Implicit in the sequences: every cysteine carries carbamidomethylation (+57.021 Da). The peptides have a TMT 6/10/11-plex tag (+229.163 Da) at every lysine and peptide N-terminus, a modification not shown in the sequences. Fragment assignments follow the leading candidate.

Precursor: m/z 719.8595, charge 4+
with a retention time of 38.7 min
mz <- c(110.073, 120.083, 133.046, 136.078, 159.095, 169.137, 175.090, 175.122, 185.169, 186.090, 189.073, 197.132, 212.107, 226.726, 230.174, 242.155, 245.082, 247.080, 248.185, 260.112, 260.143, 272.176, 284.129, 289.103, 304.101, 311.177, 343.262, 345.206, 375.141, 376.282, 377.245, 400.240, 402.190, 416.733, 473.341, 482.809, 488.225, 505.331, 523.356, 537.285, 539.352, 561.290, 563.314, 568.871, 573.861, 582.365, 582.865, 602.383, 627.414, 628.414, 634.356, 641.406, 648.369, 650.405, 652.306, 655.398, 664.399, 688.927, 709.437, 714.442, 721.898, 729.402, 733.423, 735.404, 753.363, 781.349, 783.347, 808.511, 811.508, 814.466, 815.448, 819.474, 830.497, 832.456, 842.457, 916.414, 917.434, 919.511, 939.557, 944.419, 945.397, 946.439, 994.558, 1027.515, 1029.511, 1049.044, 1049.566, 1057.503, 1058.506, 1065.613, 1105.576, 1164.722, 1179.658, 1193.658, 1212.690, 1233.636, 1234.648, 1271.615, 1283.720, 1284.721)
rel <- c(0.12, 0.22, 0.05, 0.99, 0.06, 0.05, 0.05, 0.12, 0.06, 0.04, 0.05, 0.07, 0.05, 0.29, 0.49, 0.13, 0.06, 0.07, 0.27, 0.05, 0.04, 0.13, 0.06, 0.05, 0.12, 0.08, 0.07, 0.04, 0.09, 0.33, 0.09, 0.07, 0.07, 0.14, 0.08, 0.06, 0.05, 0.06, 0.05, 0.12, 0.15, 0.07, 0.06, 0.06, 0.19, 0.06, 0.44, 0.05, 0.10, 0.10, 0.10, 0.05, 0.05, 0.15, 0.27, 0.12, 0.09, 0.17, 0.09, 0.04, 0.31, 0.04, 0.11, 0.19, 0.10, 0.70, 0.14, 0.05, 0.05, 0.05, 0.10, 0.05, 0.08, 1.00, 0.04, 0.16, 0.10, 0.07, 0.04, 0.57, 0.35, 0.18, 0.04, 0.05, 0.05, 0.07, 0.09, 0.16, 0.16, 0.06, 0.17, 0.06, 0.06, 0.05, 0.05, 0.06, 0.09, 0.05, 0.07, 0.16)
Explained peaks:
m/z 175.122: y1 +R
m/z 272.176: y2 +P
m/z 400.240: y3 +Q
m/z 735.404: y6 +PTH
m/z 832.456: y7 +P
m/z 416.733: y7(2+)
m/z 1105.576: y9 +CL
m/z 1233.636: y10 +Q
m/z 377.245: b1 +F
m/z 652.306: b3 +CD
m/z 781.349: b4 +E
m/z 944.419: b5 +Y
m/z 1057.503: b6 +L
m/z 1271.615: b8 +VD
m/z 753.363: a4
m/z 916.414: a5
m/z 1029.511: a6
m/z 242.155: internal GAL
m/z 260.112: internal MGA
m/z 304.101: internal DMG
m/z 375.141: internal DMGA
m/z 402.190: internal LQC
m/z 561.290: internal PPTHQ
m/z 110.073: H immonium
m/z 120.083: F immonium
m/z 133.046: C(cam) immonium
m/z 136.078: Y immonium
m/z 230.174: whole tag
m/z 1058.506: b6+i
m/z 1234.648: y10+i
Match: FCDEYLVDMGALQCLPPTHQPR
Probability correct: 99%
Runners-up: -
Elemental formula: C123[13C]4H195N32[15N]O37S3; Share of listed intensity explained: 49%; Cleavages seen: 13 of 21; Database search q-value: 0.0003; Residues the ladder does not order: C2-D3, V7-D8, M9-L12, C14-L15, P17-H19

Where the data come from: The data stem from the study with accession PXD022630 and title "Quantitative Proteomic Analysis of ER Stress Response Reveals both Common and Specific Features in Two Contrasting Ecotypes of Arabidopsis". Organism(s): Arabidopsis thaliana. Sample conditions: material: whole seedlings. The protease used was trypsin. Fragmentation was carried out by HCD, with Q Exactive as the instrument.